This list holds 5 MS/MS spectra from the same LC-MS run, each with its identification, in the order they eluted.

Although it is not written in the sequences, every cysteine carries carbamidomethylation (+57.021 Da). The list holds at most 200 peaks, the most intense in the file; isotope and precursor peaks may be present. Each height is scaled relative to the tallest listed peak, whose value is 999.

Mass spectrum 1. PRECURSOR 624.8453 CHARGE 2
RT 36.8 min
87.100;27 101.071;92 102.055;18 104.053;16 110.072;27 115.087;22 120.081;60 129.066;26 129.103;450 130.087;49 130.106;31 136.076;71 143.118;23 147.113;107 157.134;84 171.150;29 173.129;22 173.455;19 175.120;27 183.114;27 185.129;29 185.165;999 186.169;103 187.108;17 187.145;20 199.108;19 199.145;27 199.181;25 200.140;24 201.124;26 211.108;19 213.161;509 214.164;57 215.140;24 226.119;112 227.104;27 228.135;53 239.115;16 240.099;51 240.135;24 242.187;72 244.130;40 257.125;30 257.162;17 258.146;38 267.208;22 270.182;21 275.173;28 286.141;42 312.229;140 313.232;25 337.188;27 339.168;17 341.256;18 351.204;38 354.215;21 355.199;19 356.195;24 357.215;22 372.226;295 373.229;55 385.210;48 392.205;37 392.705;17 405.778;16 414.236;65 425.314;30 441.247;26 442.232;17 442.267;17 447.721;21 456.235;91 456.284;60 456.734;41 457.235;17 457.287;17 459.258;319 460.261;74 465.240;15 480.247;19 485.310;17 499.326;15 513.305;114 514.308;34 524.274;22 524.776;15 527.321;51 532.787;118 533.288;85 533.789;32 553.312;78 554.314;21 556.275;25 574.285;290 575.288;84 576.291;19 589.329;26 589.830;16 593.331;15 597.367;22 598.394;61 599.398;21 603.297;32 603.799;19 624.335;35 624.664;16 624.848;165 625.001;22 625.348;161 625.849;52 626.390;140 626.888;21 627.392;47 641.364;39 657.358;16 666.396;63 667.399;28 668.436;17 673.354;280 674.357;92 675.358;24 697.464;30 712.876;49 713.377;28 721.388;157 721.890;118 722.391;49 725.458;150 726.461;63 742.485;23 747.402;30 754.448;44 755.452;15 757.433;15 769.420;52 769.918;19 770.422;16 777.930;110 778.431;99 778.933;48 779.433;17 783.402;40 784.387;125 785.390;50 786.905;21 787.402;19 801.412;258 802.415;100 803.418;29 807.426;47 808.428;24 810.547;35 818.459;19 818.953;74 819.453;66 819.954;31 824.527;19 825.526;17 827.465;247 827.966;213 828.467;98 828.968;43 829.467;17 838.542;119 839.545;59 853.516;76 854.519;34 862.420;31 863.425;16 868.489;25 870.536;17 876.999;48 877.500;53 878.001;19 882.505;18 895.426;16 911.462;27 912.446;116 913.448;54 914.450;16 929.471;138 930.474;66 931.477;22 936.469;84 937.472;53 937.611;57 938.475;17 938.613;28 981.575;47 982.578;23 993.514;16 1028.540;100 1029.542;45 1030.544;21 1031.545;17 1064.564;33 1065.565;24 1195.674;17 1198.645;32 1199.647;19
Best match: ALKEDVLEGFK, probable
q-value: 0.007
Interpreted peaks: [(102.055, "Imm-E"), (120.081, "Imm-F"), (129.103, "y1-18"), (130.087, "y1-17"), (130.106, "y1-18 iso1"), (147.113, "y1"), (157.134, "a2"), (185.129, "b2"), (351.204, "y3"), (442.267, "b4"), (480.247, "y4"), (524.274, "y9-17^2"), (524.776, "y9-17^2 iso1"), (532.787, "y9^2"), (533.288, "y9^2 iso1"), (533.789, "y9^2 iso2"), (589.329, "y10^2"), (589.830, "y10^2 iso1"), (593.331, "y5"), (624.848, "precursor^2"), (625.348, "precursor^2 iso1"), (625.849, "precursor^2 iso2"), (807.426, "y7"), (808.428, "y7 iso1"), (936.469, "y8"), (937.472, "y8 iso1"), (938.475, "y8 iso2"), (1064.564, "y9"), (1065.565, "y9 iso1")]

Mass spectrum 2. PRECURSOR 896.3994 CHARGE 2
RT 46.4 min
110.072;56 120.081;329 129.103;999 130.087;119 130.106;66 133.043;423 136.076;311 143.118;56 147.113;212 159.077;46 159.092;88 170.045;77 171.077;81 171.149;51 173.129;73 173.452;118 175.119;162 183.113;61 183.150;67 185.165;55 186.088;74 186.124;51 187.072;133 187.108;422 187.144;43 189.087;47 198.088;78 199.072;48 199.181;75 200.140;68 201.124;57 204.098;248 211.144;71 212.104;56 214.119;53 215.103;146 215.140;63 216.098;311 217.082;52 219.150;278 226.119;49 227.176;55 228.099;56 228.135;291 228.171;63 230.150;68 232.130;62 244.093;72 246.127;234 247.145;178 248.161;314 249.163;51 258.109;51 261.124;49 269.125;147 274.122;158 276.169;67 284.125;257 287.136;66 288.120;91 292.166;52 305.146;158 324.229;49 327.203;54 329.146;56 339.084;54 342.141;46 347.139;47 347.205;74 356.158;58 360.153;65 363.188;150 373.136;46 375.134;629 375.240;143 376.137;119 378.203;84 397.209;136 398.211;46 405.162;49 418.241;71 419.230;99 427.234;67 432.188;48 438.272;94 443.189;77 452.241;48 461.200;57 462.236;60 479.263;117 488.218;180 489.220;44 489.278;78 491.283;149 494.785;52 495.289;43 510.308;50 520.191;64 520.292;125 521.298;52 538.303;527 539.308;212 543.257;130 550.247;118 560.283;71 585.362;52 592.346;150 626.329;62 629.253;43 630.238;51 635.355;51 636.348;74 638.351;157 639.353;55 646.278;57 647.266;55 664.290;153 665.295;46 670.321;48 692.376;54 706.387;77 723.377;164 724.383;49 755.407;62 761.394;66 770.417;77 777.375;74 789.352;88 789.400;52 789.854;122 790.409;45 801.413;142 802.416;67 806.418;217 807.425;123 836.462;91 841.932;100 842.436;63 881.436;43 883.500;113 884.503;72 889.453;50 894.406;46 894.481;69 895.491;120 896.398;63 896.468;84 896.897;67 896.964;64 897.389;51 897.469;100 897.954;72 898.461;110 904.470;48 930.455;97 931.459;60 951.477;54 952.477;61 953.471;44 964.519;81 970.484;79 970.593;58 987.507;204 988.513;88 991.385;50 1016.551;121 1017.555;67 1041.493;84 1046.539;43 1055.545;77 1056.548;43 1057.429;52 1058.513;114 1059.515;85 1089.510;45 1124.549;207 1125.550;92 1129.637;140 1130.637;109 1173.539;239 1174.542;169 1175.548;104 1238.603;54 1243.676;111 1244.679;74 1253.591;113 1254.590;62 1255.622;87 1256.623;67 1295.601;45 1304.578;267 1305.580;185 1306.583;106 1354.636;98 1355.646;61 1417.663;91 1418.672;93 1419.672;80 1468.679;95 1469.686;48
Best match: DVCLMDQEYFKDTK, secure
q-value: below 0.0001
Interpreted peaks: [(120.081, "Imm-F"), (129.103, "y1-18"), (130.087, "y1-17"), (130.106, "y1-18 iso1"), (133.043, "Imm-C(cam)"), (136.076, "Imm-Y"), (147.113, "y1"), (187.108, "a2"), (215.103, "b2"), (230.150, "y2-18"), (248.161, "y2"), (249.163, "y2 iso1"), (347.139, "a3"), (363.188, "y3"), (373.136, "int. DQE"), (375.134, "b3"), (376.137, "b3 iso1"), (405.162, "int. CLM"), (488.218, "b4"), (489.220, "b4 iso1"), (491.283, "y4"), (520.191, "int. CLMD"), (638.351, "y5"), (639.353, "y5 iso1"), (789.352, "y12^2"), (789.854, "y12^2 iso1"), (801.413, "y6"), (802.416, "y6 iso1"), (896.398, "precursor^2"), (896.897, "precursor^2 iso1"), (930.455, "y7"), (931.459, "y7 iso1"), (991.385, "b8"), (1041.493, "y8-17"), (1058.513, "y8"), (1059.515, "y8 iso1"), (1173.539, "y9"), (1174.542, "y9 iso1"), (1175.548, "y9 iso2"), (1304.578, "y10"), (1305.580, "y10 iso1"), (1306.583, "y10 iso2"), (1417.663, "y11"), (1418.672, "y11 iso1"), (1419.672, "y11 iso2")]

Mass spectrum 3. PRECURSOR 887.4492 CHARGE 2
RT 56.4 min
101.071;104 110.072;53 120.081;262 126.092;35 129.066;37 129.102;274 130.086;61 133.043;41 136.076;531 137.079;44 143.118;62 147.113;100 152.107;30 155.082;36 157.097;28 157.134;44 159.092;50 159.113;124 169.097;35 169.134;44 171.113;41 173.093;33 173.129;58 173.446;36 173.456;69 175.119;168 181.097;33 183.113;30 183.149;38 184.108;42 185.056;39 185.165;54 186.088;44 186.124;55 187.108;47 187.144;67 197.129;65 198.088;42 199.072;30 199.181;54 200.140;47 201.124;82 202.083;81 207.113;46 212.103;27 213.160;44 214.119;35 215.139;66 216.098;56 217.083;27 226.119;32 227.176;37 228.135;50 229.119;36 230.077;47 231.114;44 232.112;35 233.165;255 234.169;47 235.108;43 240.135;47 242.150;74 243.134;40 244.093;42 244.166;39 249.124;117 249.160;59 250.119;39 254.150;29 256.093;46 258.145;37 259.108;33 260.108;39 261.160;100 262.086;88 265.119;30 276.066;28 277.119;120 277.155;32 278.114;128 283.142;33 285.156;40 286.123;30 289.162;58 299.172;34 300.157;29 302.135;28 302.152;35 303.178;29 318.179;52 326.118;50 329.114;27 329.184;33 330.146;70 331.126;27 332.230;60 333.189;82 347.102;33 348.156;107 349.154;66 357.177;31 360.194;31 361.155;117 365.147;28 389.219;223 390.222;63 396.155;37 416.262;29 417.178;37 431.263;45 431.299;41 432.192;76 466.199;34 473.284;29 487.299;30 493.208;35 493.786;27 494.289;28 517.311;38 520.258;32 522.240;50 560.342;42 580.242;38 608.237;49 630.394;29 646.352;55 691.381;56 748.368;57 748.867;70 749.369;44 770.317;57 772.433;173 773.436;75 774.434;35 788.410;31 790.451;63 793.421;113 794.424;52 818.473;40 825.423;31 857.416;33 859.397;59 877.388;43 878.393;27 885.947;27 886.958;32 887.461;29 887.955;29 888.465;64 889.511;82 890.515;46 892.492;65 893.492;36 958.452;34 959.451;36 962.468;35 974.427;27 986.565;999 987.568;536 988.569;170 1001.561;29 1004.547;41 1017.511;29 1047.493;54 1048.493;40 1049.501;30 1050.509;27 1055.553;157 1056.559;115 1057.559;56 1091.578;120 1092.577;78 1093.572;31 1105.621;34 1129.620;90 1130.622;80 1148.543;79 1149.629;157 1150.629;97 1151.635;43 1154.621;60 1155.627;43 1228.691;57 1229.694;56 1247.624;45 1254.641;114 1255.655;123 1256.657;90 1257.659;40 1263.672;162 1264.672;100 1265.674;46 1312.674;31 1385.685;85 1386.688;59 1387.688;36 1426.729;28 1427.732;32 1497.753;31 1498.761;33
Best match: FIQMYSDVVMEVGKK, secure
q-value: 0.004
Interpreted peaks: [(101.071, "Imm-Q"), (120.081, "Imm-F"), (129.102, "y1-18"), (130.086, "y1-17"), (136.076, "Imm-Y"), (137.079, "Imm-Y iso1"), (147.113, "y1"), (233.165, "a2"), (234.169, "a2 iso1"), (261.160, "b2"), (302.135, "int. SDV"), (332.230, "y3"), (389.219, "b3"), (390.222, "b3 iso1"), (417.178, "int. MEVG"), (431.299, "y4"), (520.258, "b4"), (560.342, "y5"), (691.381, "y6"), (748.368, "y13-18^2"), (748.867, "y13-17^2"), (749.369, "y13-17^2 iso1"), (772.433, "y7-18"), (773.436, "y7-18 iso1"), (774.434, "y7-18 iso2"), (790.451, "y7"), (889.511, "y8"), (890.515, "y8 iso1"), (1004.547, "y9"), (1091.578, "y10"), (1092.577, "y10 iso1"), (1093.572, "y10 iso2"), (1254.641, "y11"), (1255.655, "y11 iso1"), (1256.657, "y11 iso2"), (1257.659, "y11 iso3"), (1385.685, "y12"), (1386.688, "y12 iso1"), (1387.688, "y12 iso2")]

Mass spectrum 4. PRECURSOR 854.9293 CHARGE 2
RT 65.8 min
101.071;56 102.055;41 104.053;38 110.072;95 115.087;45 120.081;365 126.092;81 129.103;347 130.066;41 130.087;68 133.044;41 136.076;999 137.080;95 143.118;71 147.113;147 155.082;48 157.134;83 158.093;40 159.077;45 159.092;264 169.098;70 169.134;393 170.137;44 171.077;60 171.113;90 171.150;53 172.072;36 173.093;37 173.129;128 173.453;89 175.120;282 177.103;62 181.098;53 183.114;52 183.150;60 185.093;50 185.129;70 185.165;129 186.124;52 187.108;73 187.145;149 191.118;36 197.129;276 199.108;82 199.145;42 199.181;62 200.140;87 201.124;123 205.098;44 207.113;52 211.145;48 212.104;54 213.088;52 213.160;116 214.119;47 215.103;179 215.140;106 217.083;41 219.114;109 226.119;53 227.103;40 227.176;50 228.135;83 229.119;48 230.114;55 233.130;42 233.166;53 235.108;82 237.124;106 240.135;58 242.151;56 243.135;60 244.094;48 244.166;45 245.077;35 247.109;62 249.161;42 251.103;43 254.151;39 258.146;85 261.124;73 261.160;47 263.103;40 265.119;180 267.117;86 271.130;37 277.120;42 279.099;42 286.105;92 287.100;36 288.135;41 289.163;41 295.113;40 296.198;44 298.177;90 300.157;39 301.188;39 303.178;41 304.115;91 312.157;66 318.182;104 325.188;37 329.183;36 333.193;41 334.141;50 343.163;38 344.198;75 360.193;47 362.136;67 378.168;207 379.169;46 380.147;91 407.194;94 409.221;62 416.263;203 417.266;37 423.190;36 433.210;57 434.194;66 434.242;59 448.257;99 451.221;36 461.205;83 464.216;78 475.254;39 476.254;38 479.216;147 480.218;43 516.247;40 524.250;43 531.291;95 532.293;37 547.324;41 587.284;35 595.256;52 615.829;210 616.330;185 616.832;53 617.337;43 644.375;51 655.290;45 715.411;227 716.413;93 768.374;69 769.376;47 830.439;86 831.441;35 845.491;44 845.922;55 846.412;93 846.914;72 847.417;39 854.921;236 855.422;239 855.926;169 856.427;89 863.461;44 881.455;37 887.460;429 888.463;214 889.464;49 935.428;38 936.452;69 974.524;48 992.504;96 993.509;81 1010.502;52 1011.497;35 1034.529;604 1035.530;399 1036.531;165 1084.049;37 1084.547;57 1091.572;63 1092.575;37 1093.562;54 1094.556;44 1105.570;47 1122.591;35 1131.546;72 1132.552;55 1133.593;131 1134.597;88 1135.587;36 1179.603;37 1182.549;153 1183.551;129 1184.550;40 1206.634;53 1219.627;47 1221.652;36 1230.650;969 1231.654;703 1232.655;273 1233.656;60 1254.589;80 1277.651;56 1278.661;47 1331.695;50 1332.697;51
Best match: VDYTPVFGDAIDLQR, secure
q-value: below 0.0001
Interpreted peaks: [(101.071, "Imm-Q"), (120.081, "Imm-F"), (136.076, "Imm-Y"), (137.080, "Imm-Y iso1"), (157.134, "int. AI-28"), (158.093, "y1-17"), (169.134, "int. PV-28"), (170.137, "int. PV-28 iso1"), (171.113, "int. TP-28"), (175.120, "y1"), (177.103, "int. FG-28"), (181.098, "int. TP-18"), (185.129, "int. AI"), (187.108, "a2"), (197.129, "int. PV"), (199.108, "int. TP"), (201.124, "int. ID-28"), (205.098, "int. FG"), (215.103, "b2"), (229.119, "int. ID"), (237.124, "int. YT-28"), (242.151, "int. LQ"), (244.094, "int. GDA"), (247.109, "int. YT-18"), (251.103, "int. DY-28"), (265.119, "int. YT"), (279.099, "int. DY"), (298.177, "int. TPV"), (300.157, "int. DAI"), (303.178, "y2"), (344.198, "int. PVF"), (362.136, "int. DYT-18"), (378.168, "b3"), (379.169, "b3 iso1"), (380.147, "int. DYT"), (416.263, "y3"), (417.266, "y3 iso1"), (451.221, "a4"), (461.205, "b4-18"), (479.216, "b4"), (480.218, "b4 iso1"), (516.247, "int. PVFGD"), (531.291, "y4"), (532.293, "y4 iso1"), (587.284, "int. PVFGDA"), (615.829, "y11^2"), (616.330, "y11^2 iso1"), (616.832, "y11^2 iso2"), (617.337, "y11^2 iso3"), (644.375, "y5"), (715.411, "y6"), (716.413, "y6 iso1"), (830.439, "y7"), (831.441, "y7 iso1"), (845.922, "precursor-18^2"), (846.412, "precursor-17^2"), (846.914, "precursor-17^2 iso1"), (847.417, "precursor-17^2 iso2"), (887.460, "y8"), (888.463, "y8 iso1"), (889.464, "y8 iso2"), (1034.529, "y9"), (1035.530, "y9 iso1"), (1036.531, "y9 iso2"), (1133.593, "y10"), (1134.597, "y10 iso1"), (1230.650, "y11"), (1231.654, "y11 iso1"), (1232.655, "y11 iso2"), (1233.656, "y11 iso3"), (1331.695, "y12"), (1332.697, "y12 iso1")]

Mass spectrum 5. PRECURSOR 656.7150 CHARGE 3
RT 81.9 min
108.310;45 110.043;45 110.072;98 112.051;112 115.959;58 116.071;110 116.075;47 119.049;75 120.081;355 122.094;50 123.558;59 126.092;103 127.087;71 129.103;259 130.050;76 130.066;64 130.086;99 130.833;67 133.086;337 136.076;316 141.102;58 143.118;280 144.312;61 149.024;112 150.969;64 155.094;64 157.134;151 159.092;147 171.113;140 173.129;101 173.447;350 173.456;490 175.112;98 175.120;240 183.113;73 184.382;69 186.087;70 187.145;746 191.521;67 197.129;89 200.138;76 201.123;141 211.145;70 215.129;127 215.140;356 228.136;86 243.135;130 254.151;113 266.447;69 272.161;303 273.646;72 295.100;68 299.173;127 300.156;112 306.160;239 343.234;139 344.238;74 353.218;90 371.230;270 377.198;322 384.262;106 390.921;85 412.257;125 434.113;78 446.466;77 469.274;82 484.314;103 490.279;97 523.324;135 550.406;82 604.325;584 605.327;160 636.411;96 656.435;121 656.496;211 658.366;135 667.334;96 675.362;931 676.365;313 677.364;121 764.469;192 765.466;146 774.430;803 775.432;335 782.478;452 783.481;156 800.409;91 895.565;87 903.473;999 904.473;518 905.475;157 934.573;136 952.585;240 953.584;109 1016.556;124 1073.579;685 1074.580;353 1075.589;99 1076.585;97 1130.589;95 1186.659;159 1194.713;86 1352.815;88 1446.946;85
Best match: TLGVIGLGAIGIEVANLAMR, secure
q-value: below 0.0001
Interpreted peaks: [(143.118, "int. LG-28"), (171.113, "int. LG"), (175.120, "y1"), (186.087, "int. AN"), (187.145, "a2"), (197.129, "b2-18"), (200.138, "int. NL-28"), (215.140, "b2"), (228.136, "int. NL"), (243.135, "int. IE"), (254.151, "b3-18"), (272.161, "b3"), (299.173, "int. ANL"), (300.156, "int. GIE"), (306.160, "y2"), (343.234, "a4"), (353.218, "b4-18"), (371.230, "b4"), (377.198, "y3"), (484.314, "b5"), (490.279, "y4"), (523.324, "b6-18"), (604.325, "y5"), (605.327, "y5 iso1"), (636.411, "b7-18"), (675.362, "y6"), (676.365, "y6 iso1"), (677.364, "y6 iso2"), (764.469, "b9-18"), (765.466, "b9-18 iso1"), (774.430, "y7"), (775.432, "y7 iso1"), (782.478, "b9"), (783.481, "b9 iso1"), (895.565, "b10"), (903.473, "y8"), (904.473, "y8 iso1"), (905.475, "y8 iso2"), (934.573, "b11-18"), (952.585, "b11"), (953.584, "b11 iso1"), (1016.556, "y9"), (1073.579, "y10"), (1074.580, "y10 iso1"), (1075.589, "y10 iso2"), (1076.585, "y10 iso3"), (1186.659, "y11"), (1194.713, "b13")]

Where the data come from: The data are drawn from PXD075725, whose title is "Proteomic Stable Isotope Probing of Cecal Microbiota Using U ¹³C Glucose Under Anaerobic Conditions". Sample conditions: organism: mouse cecal microbiota; treatment: 100% U-13C glucose labelling; medium: deoxygenated M9 medium with 0.3 g/L sodium thioglycolate; setting: anaerobic incubation. Enzyme: trypsin. Instrument: Orbitrap Fusion Lumos, HCD.